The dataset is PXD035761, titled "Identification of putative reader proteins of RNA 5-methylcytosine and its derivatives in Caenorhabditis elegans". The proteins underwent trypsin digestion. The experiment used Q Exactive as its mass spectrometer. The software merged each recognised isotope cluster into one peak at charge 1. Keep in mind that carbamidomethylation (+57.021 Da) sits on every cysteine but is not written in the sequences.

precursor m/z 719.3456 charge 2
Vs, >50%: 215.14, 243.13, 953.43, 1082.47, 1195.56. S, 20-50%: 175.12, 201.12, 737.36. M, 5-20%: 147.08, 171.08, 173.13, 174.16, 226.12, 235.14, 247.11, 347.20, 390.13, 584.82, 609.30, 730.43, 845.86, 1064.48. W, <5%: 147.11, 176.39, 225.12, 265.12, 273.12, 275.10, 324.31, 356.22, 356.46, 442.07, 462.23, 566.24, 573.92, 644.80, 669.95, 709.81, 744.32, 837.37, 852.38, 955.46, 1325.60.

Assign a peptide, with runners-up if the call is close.
IEIETDQFDTAR
How sure: 0.99
Also possible: none in contention

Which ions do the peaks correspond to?
  243.13 b(2)
  215.14 a(2)
  953.43 y(8)
  1082.47 y(9)
  1195.56 y(10)
  737.36 y(6)
  175.12 y(1)
  609.30 y(5)
  347.20 y(3)
  852.38 y(7)
  462.23 y(4)
  225.12 b(2)-H2O

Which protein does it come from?
Pre-mRNA-processing factor 6 (prp-6, Q9GRZ2), residues 678 to 689.

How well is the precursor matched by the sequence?
From the calculated m/z, 719.3464, an error of -1.2 ppm follows.

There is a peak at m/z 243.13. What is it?
The peak at m/z 243.13 is b(2): the first 2 residues (IE), charge 1+.